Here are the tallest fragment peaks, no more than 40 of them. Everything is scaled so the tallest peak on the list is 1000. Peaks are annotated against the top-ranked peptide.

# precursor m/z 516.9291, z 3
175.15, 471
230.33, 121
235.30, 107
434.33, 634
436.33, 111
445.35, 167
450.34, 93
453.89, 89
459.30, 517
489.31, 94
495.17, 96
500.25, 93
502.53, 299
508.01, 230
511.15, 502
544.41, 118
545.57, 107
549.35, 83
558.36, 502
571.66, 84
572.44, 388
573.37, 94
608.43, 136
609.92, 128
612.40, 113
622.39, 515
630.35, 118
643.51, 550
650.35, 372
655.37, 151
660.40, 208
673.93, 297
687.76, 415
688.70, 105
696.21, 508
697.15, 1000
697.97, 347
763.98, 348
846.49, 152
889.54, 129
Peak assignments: nothing assigned
Call: not identified
Observed mass: 1547.765 Da

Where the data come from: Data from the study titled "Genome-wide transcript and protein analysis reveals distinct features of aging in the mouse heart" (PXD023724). In terms of species, the sample is from Mus musculus. Conditions of this sample: strain: Diversity Outbred; material: heart; mixed in run: 10 mice of ages 6, 12 and 18 months, both sexes. The proteins had been digested by trypsin. The fragmentation method was CID, and the measurements were made on Orbitrap Fusion. Expect fragment mass errors of up to 0.5 m/z.